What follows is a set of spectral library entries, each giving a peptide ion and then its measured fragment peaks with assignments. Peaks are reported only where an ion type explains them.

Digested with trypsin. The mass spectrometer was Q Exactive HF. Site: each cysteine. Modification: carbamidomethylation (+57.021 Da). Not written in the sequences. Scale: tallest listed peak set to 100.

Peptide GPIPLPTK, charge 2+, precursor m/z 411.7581
147.11|11 <y1>
155.08|83 <b2>
171.11|3 <int(PT-CO)>
183.15|4 <int(PI-CO)>
199.11|4 <int(PT)>
211.14|4 <int(PI)>
240.17|11 <a3>
248.16|4 <y2>
268.16|7 <b3>
327.20|7 <y3-H2O>
345.21|100 <y3>
458.30|6 <y4>
555.35|85 <y5>
668.43|11 <y6>
Est. probability: 99%

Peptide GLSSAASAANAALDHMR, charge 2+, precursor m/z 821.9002
175.12|92 <y1>
201.12|11 <int(LS)>
443.22|62 <y3>
558.24|11 <y4>
742.36|12 <y6>
813.40|55 <y7>
927.44|40 <y8>
998.48|100 <y9>
1069.51|46 <y10>
1156.55|98 <y11>
1227.58|76 <y12>
Est. probability: 99%